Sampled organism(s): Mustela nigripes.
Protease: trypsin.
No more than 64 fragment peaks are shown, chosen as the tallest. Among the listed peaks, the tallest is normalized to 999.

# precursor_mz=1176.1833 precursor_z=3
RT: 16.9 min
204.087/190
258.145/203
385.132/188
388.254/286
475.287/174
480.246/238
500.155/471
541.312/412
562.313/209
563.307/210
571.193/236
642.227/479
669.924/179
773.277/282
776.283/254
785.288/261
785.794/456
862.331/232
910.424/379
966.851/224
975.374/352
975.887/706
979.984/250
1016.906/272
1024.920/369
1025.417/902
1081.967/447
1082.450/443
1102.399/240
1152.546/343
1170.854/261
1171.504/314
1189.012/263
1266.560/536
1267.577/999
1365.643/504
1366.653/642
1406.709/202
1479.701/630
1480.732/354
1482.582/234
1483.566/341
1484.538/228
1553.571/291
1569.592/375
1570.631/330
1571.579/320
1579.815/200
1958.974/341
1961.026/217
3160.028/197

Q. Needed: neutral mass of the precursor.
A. It comes to 3525.528 Da, via (m/z − 1.00728) × 3.

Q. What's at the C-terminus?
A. Lysine [K].

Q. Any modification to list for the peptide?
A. Yes, it carries carbamidomethylation on C1 and carbamidomethylation on C25.

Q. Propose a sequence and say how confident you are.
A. {"C[Carbamidomethyl]SHDAAMSQNHQDSPGPEVIVNNQC[Carbamidomethyl]STSSLQK": 0.99}

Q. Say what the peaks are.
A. 258.145 y2-17, 385.132 b3, 388.254 y3, 475.287 y4, 480.246 int(PGPEV), 500.155 b4, 562.313 y5, 571.193 b5, 642.227 b6, 773.277 b7, 776.283 b14-18^2+, 785.288 b14^2+, 785.794 b14^2+ isotope, 862.331 b16^2+, 910.424 y8, 966.851 b18-17^2+, 975.374 b18^2+, 1024.920 b19^2+, 1102.399 b10, 1152.546 y10, 1266.560 y11, 1365.643 y12, 1366.653 y12 isotope, 1569.592 b14

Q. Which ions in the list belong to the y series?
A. y3, y4, y5, y8, y10, y11 and y12.

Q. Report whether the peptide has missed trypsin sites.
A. No site was missed.

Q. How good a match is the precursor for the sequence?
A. Error -0.8 ppm vs. calculated m/z 1176.1842.